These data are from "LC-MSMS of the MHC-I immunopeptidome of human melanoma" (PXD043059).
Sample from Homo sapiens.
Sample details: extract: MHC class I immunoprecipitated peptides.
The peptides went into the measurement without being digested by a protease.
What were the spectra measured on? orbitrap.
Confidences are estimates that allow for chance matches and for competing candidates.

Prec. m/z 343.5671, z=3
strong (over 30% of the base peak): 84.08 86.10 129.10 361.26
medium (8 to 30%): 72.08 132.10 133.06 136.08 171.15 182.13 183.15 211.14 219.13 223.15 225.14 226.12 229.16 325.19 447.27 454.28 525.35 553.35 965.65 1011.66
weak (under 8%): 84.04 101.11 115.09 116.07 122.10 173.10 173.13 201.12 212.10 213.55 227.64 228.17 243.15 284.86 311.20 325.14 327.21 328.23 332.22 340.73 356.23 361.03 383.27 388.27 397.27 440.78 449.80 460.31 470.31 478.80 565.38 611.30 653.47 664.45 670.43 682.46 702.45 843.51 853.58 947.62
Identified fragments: 132.10 -> y_1 +L, 219.13 -> y_2 +S, 332.22 -> y_3 +I, 460.31 -> y_4 +K, 702.45 -> y_6 +KN, 201.12 -> y_2-H2O, 211.14 -> b_2-NH3, 340.73 -> b_6-NH3^2, 397.27 -> b_7-NH3^2, 440.78 -> b_8-NH3^2, 101.11 -> a_1, 356.23 -> internal NKI, 470.31 -> internal VKNK, 72.08 -> imm. V, 84.08 -> imm. K-NH3, 86.10 -> imm. L/I
Matches:
1) KVVKNKISL 95%
Mods: none; Molecular formula: C47H89N13O12; Theoretical neutral mass: 1027.6754 Da; Share of listed intensity explained: 34%; Bonds covered: 5 of 8; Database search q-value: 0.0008; Protein: Flavin-containing monooxygenase 5 (FMO5, P49326); Residues: 344-352